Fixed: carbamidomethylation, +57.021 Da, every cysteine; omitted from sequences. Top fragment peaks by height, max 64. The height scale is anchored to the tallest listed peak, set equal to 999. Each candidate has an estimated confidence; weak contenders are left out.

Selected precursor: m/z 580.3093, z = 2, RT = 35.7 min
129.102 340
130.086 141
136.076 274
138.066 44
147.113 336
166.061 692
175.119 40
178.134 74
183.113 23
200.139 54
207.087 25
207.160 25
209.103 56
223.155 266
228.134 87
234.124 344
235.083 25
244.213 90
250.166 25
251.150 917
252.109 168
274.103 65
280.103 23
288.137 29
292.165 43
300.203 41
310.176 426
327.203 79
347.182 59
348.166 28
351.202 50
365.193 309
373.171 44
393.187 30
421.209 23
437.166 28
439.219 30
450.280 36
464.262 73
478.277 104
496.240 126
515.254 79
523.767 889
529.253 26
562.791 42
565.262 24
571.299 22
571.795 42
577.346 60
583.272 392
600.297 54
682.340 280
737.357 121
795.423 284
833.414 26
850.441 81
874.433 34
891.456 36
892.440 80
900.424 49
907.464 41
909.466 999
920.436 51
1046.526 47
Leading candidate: IHNLVSGEYK
ID confidence: secure, 99%
PTMs: none | Formula: C52H82N14O16 | Matched intensity: 78% | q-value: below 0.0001
Fragment matches: {"y1 +K": 147.11, "y2 +Y": 310.18, "y3 +E": 439.22, "y4 +G": 496.24, "y5 +S": 583.27, "y6 +V": 682.34, "y7 +L": 795.42, "y8 +N": 909.47, "y9 +H": 1046.53, "y9^2": 523.77, "b2 +IH": 251.15, "b3 +N": 365.19, "b4 +L": 478.28, "b5 +V": 577.35, "b8 +SGE": 850.44, "y1-H2O": 129.10, "y1-NH3": 130.09, "y2-H2O": 292.17, "y3-H2O": 421.21, "y5-H2O": 565.26, "y8-H2O": 891.46, "y8-NH3": 892.44, "y9-NH3^2": 515.25, "b3-H2O": 347.18, "b3-NH3": 348.17, "b8-NH3": 833.41, "a2": 223.16, "a4": 450.28, "precursor-H2O^2": 571.30, "precursor-NH3^2": 571.80, "NL-CO internal": 200.14, "NL internal": 228.13, "HN internal": 252.11, "SGE internal": 274.10, "NLV internal": 327.20, "VSGE internal": 373.17, "SGEY internal": 437.17, "HNLV internal": 464.26, "immonium Y": 136.08}

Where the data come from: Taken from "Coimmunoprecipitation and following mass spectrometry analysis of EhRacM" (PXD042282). The sample was obtained from Entamoeba histolytica HM-1:IMSS. Recorded for this sample: strain: HM-1:IMSS; material: trophozoites; genotype: empty vector (pEhEx-HA mock); treatment: DSP crosslinking; medium: BIS medium; extract: anti-HA co-immunoprecipitation eluate. Digested with trypsin. Mass spectrometer used: Orbitrap Fusion Lumos.